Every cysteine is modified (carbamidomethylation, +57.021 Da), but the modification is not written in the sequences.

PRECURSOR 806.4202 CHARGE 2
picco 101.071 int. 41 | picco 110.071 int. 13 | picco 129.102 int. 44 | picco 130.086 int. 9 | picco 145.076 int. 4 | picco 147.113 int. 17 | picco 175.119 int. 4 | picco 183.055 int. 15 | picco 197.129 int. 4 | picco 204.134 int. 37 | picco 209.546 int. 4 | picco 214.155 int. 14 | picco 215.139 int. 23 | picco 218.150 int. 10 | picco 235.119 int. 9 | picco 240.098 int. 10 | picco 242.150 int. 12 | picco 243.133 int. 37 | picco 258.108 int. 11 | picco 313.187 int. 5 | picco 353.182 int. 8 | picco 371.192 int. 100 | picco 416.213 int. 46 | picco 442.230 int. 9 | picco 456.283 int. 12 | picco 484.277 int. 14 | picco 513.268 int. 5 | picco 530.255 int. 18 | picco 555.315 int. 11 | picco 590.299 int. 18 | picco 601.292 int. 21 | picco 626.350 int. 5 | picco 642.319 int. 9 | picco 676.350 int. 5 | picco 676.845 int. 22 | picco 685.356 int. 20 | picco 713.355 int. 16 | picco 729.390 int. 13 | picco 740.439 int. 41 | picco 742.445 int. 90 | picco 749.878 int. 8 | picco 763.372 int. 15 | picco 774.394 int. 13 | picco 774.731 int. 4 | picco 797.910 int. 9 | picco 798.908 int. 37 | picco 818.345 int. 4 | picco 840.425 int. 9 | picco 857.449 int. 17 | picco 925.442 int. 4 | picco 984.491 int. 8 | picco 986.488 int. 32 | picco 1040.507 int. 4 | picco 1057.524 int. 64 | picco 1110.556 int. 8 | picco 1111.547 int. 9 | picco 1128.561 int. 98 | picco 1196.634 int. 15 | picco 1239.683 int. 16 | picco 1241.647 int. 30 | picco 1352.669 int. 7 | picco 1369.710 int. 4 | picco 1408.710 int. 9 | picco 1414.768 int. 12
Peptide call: LEQIAAEQKANPDGK
How sure: 0.99
PTMs: none | Error: -0.3 ppm | Share of listed intensity explained: 73% | Backbone bonds with an ion: 13 of 14 | Protein match: RNA-binding protein Raly (RALY, Q9UKM9) | Position in protein: 208-222 | Protein's organism: Homo sapiens
Matched peaks: 101.071 immonium Q, 129.102 y1-H2O, 130.086 y1-NH3, 147.113 y1, 204.134 y2, 214.155 QI-CO internal, 215.139 a2, 240.098 EQ-H2O internal, 242.150 QI internal, 243.133 b2, 258.108 EQ internal, 313.187 QIA internal, 353.182 b3-H2O, 371.192 b3, 416.213 y4, 442.230 EQIA internal, 456.283 a4, 484.277 b4, 530.255 y5, 555.315 b5, 590.299 b11-NH3++, 601.292 y6, 626.350 b6, 676.350 y13-H2O++, 676.845 y13-NH3++, 685.356 y13++, 729.390 y7, 749.878 y14++, 797.910 p-NH3++, 840.425 y8-NH3, 857.449 y8, 986.488 y9, 1040.507 y10-NH3, 1057.524 y10, 1110.556 y11-H2O, 1111.547 y11-NH3, 1128.561 y11, 1196.634 b11, 1241.647 y12, 1352.669 y13-NH3, 1369.710 y13, 1408.710 b13

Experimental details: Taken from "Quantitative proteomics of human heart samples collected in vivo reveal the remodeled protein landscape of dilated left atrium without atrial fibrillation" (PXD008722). The sample comes from Homo sapiens. Sample details: material: right atrium biopsy; clinical group: mitral valve regurgitation; fraction: 1. Digestion was done with trypsin. The measurements used Q Exactive as the mass spectrometer and HCD for fragmentation.